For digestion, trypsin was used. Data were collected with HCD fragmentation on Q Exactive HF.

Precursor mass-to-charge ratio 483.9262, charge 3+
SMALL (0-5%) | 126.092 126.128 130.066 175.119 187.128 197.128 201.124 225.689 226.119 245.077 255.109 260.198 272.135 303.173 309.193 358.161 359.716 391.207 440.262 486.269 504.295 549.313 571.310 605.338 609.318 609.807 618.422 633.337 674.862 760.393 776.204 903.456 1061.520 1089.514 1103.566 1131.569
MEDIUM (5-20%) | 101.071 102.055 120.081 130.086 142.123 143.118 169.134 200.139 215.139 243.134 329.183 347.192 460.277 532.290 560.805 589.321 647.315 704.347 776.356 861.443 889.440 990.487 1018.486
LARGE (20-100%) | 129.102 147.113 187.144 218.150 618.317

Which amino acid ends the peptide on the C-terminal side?
Lysine [K].

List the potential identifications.
1) TIDRFLDELEAK, 0.99

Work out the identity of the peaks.
102.055 = imm(E), 120.081 = imm(F), 129.102 = y1-H2O, 130.086 = y1-NH3, 147.113 = y1, 187.144 = a2, 197.128 = b2-H2O, 200.139 = y2-H2O, 201.124 = y2-NH3, 215.139 = b2, 218.150 = y2, 243.134 = EL internal, 245.077 = DE internal, 272.135 = DR internal, 329.183 = y3-H2O, 347.192 = y3, 358.161 = LDE internal, 460.277 = y4, 486.269 = b4, 532.290 = IDRF internal, 560.805 = y9++, 571.310 = y5-H2O, 589.321 = y5, 605.338 = a5, 609.318 = y10-H2O++, 609.807 = y10-NH3++, 618.317 = y10++, 633.337 = b5, 674.862 = y11++, 704.347 = y6, 861.443 = b7, 990.487 = b8, 1103.566 = b9

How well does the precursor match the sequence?
The computed m/z is 483.9243; the error is therefore +3.9 ppm.

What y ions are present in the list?
y1, y2, y3, y4, y5, y6, y9, y10 and y11.

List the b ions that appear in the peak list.
b2, b4, b5, b7, b8 and b9.

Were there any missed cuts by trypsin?
1 left uncut: after R4.